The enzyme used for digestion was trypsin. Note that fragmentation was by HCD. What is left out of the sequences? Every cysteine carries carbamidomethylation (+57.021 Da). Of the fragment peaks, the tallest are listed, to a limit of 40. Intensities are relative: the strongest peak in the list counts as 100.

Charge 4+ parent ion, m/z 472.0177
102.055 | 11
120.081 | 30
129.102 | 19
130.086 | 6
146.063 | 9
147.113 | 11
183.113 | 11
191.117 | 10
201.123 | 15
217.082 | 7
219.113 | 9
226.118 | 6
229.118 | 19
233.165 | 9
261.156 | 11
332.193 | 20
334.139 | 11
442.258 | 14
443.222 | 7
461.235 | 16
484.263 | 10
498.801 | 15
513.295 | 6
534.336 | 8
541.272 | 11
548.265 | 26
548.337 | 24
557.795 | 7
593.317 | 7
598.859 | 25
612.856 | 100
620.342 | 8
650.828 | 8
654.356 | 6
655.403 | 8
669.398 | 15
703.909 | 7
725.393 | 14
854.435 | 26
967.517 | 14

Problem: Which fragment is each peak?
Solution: 102.055 immonium E, 129.102 y1-H2O, 130.086 y1-NH3, 147.113 y1, 183.113 int. SL-H2O, 201.123 int. SL, 217.082 int. SE, 229.118 int. VE, 261.156 y2, 332.193 y3, 442.258 b7^2, 443.222 y4-H2O, 461.235 y4, 498.801 b8^2, 548.265 y5, 548.337 b9^2, 612.856 b10^2, 669.398 b11^2, 703.909 b12-H2O^2

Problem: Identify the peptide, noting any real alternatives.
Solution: IRSLEQRIVELSEANK
Assignment confidence: 99%
Other possibilities: none